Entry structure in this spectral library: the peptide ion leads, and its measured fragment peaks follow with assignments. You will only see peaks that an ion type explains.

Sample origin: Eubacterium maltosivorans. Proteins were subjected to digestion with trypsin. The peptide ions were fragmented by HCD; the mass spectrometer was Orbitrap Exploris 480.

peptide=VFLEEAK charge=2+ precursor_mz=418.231
(120.081,72) <Imm-F>;
(218.150,32) <y2+>;
(219.149,73) <a2+>;
(247.144,31) <b2+>;
(347.191,24) <y3+>;
(589.319,100) <y5+>;
(736.383,79) <y6+>
Certainty: near certain

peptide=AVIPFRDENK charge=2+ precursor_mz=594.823
(129.102,4) <y1-H2O+>;
(143.118,23) <a2+>;
(147.113,6) <y1+>;
(171.112,38) <b2+>;
(261.158,4) <y2+>;
(284.195,6) <b3+>;
(444.715,11) <y7-NH3++>;
(453.227,42) <y7++>;
(501.259,5) <y8-NH3++>;
(509.770,17) <y8++>;
(799.447,4) <b7+>;
(808.394,5) <y6+>;
(887.433,5) <y7-H2O+>;
(888.425,11) <y7-NH3+>;
(905.447,100) <y7+>;
(928.497,4) <b8+>;
(1018.537,12) <y8+>
Certainty: near certain

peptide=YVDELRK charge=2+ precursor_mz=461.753
(136.076,76) <Imm-Y>;
(235.144,66) <a2+>;
(263.140,8) <b2+>;
(330.683,5) <y5++>;
(380.221,11) <y6++>;
(416.297,14) <y3+>;
(545.340,17) <y4+>;
(642.353,5) <y5-H2O+>;
(660.366,100) <y5+>;
(759.431,33) <y6+>
Certainty: near certain